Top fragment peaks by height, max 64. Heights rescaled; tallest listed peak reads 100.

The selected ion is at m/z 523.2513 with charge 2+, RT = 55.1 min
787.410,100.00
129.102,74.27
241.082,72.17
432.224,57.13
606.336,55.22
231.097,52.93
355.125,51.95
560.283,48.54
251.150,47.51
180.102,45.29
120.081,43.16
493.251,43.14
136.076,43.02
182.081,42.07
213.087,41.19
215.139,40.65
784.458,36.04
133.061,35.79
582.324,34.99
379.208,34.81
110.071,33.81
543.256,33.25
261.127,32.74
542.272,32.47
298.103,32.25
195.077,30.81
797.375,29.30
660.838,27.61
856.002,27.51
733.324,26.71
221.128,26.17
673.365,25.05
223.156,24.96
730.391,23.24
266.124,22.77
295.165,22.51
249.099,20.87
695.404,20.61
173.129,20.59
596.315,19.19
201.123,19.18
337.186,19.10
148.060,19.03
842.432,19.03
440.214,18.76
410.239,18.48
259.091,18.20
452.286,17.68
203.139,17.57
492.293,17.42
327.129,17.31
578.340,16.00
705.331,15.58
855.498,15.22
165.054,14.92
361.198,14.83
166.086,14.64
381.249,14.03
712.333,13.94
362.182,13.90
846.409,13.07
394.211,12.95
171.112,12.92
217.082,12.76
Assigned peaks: 182.081: y1 +Y, 295.165: y2 +L, 432.224: y3 +H, 560.283: y4 +Q, 673.365: y5 +L, 337.186: y5++, 730.391: y6 +G, 787.410: y7 +G, 394.211: y7++, 259.091: b2 +EE, 542.272: y4-H2O, 543.256: y4-NH3, 241.082: b2-H2O, 298.103: b3-H2O, 355.125: b4-H2O, 733.324: b7-H2O, 846.409: b8-H2O, 231.097: a2, 379.208: int. LQH, 492.293: int. LQHL, 110.071: imm(H), 136.076: imm(Y)
Plausible peptides:
#1 EEGGLQHLY (99%)
Precursor error: +0.4 ppm | Protein: Protein zyg-11 homolog B (ZYG11B, Q9C0D3) | Residues: 691-699 | Organism: Homo sapiens | Neutral mass: 1044.488 Da | Order not shown by the fragments: none

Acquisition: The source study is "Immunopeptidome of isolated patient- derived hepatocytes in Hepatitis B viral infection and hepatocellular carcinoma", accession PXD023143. Species of origin: Homo sapiens. Sample conditions: extract: HLA-I bound peptides (immunoprecipitation). A protease was not used on the sample before the peptides were measured. Instrument: Orbitrap Fusion Lumos, HCD.